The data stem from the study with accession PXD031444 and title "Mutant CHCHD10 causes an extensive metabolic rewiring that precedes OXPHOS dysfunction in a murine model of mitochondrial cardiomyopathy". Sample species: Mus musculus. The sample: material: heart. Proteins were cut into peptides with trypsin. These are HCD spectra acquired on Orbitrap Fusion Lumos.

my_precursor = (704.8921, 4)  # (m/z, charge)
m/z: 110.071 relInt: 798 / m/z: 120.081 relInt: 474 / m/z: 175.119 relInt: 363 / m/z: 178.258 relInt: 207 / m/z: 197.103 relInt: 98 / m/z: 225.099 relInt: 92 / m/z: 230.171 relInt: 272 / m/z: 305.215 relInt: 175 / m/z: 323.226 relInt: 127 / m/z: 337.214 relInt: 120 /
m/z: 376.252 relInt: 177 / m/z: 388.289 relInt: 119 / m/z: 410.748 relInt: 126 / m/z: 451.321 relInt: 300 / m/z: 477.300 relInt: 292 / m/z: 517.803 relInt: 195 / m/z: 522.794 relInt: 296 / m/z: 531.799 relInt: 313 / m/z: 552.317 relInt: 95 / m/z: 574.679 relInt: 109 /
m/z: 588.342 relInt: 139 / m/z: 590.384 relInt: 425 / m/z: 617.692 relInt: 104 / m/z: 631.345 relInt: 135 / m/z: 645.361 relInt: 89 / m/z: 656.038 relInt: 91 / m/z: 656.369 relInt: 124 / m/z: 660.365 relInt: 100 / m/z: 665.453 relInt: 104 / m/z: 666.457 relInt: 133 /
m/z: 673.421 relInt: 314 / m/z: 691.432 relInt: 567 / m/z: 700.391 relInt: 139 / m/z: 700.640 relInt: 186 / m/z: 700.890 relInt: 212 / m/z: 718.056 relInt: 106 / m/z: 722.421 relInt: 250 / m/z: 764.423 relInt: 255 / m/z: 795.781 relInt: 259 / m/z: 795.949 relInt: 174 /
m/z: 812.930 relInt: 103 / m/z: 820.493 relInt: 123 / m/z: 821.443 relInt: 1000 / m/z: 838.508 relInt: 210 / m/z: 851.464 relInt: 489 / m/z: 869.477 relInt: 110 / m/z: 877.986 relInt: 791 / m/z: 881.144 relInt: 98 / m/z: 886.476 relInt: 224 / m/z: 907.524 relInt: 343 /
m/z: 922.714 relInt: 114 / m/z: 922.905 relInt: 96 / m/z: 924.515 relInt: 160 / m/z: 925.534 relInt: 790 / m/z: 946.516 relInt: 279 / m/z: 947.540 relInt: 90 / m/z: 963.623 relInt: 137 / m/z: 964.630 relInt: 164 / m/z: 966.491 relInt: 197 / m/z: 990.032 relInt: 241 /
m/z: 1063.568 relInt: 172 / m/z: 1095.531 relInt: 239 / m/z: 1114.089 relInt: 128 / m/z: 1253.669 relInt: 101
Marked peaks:
175.12	y1
552.32	y4
722.42	y6
851.46	y7
966.49	y8
1095.53	y9
764.42	y10++
821.44	y11++
877.99	y12++
946.52	y13++
631.35	y13+++
990.03	y14++
1063.57	y15++
1114.09	y16++
376.25	b1
477.30	b2
590.38	b3
691.43	b4
838.51	b5
925.53	b6
531.80	b7++
588.34	b8++
645.36	b9++
574.68	b10+++
617.69	b11+++
656.04	b12+++
718.06	b14+++
812.93	y11-NH3++
869.48	y12-NH3++
673.42	b4-H2O
820.49	b5-H2O
907.52	b6-H2O
522.79	b7-H2O++
700.39	prec-H2O++++
700.64	prec-NH3++++
197.10	int. SH-CO
225.10	int. SH
110.07	immonium H
120.08	immonium F
305.22	tag ion
656.37	b12+++ isotope
700.89	prec-NH3++++ isotope
Proposed sequence: (tmtpro)-ATLTFSHLNK(tmtpro)EDEGLYTIR - very strong, 99%
Chemical formula: C114[13C]14H204N28[15N]4O38
Theoretical neutral mass: 2815.5365 Da
Intensity explained: 77%
Bonds covered: 16 of 18
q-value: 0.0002
Protein: Myomesin-1 (Myom1, Q62234)
Position in protein: 445-463
Organism: Mus musculus
Precursor neutral mass: 2815.539 Da
Stretches of unproven order: Y16-I18